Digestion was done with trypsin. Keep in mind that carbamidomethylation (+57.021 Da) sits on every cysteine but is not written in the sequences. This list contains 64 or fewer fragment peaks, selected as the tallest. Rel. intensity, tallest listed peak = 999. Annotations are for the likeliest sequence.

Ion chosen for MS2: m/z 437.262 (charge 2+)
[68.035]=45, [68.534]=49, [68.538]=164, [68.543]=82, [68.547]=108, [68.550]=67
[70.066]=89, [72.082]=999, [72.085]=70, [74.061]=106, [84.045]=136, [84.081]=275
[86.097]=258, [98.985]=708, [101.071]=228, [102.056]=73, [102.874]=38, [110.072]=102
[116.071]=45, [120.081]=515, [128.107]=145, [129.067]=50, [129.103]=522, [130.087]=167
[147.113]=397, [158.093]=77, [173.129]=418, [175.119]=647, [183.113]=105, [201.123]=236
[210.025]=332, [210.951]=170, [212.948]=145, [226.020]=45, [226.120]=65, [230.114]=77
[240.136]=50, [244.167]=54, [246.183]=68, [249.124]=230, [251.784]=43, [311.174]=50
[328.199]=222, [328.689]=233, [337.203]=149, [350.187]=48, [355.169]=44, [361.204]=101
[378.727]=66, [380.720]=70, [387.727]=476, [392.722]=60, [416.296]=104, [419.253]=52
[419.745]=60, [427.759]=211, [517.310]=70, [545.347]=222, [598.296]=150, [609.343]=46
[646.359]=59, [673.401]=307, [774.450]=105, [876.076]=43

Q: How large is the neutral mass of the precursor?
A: 872.509 Da, i.e. (m/z − 1.00728) × 2.

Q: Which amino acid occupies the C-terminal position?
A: Lysine, written K.

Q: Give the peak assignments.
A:
72.082  imm. V
129.103  y1-H2O
387.727  y6(2+)
173.129  a2
147.113  y1
673.401  y5
84.081  imm. K-NH3
86.097  imm. L/I
201.123  b2
328.689  y5-NH3(2+)
101.071  imm. Q
545.347  y4
328.199  y5-H2O(2+)
130.087  y1-NH3
337.203  y5(2+)
84.045  imm. E-H2O
74.061  imm. T
774.450  y6
183.113  b2-H2O
416.296  y3
230.114  internal TQ
102.056  imm. E
378.727  y6-H2O(2+)
311.174  b3-H2O

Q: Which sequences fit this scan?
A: VTQELRK - secure

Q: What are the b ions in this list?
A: b2.

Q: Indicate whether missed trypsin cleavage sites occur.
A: The chain stayed uncut after R6, which makes 1.

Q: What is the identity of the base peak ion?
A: Assignment for m/z 72.082: imm. V, i.e. the immonium ion of valine.

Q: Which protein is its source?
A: Aconitate hydratase A (acnA, P63433), residues 271 to 277.